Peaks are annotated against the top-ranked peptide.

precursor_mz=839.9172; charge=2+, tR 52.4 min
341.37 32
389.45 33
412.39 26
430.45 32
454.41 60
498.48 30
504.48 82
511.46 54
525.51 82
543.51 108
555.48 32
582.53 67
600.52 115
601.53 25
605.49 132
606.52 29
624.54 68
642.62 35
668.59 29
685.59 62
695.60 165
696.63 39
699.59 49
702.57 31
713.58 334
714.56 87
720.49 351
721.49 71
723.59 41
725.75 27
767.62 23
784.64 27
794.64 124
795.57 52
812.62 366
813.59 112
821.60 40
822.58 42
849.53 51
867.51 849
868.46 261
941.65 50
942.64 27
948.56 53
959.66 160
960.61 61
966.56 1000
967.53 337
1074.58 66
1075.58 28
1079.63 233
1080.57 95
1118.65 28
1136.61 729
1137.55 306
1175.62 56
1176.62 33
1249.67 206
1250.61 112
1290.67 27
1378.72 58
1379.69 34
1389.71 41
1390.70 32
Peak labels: y3 389.45 | y4 504.48 | y5 605.49 | y6 720.49 | y7 867.51 | y8 966.56 | y9 1079.63 | y10 1136.61 | y11 1249.67 | b5 430.45 | b6 543.51 | b7 600.52 | b8 713.58 | b9 812.62 | b10 959.66 | b11 1074.58 | b12 1175.62 | b13 1290.67 | b14 1389.71 | y7-H2O 849.53 | y8-H2O 948.56 | y10-H2O 1118.65 | b5-H2O 412.39 | b6-H2O 525.51 | b7-H2O 582.53 | b8-H2O 695.60 | b9-H2O 794.64 | b10-H2O 941.65 | a8 685.59 | a9 784.64 | b7 isotope 601.53 | y5 isotope 606.52 | b8-H2O isotope 696.63 | b8 isotope 714.56 | y6 isotope 721.49 | b9-H2O isotope 795.57 | b9 isotope 813.59 | y7 isotope 868.46 | b10-H2O isotope 942.64 | b10 isotope 960.61 | y8 isotope 967.53 | b11 isotope 1075.58 | y9 isotope 1080.57 | y10 isotope 1137.55 | b12 isotope 1176.62 | y11 isotope 1250.61 | b14 isotope 1390.70
ID: ASAAELGIVFDTDVDR
Est. probability: 99%
Modified residues: none
Formula: C72H115N19O27
Monoisotopic mass: 1677.8210 Da
Error: -0.7 ppm
Explained intensity: 91%
Bond coverage: 10 of 15
Source protein: phosphoglucomutase (alpha-D-glucose-1,6-bisphosphate-dependent) (CHLRE_03g144707v5, A0A2K3DV69)
Protein positions: 441-456
Protein's organism: Chlamydomonas reinhardtii
Observed mass: 1677.820 Da
Stretches of unproven order: A1-E5, D15-R16

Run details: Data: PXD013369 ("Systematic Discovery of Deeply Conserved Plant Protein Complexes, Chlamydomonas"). In terms of species, the sample is from Chlamydomonas reinhardtii. Sample details: run type: fraction series; material: whole cells; fraction: 50. Proteolysis was carried out with trypsin. Fragmented by CID. Fragment masses are of low resolution, good to about 0.5 m/z.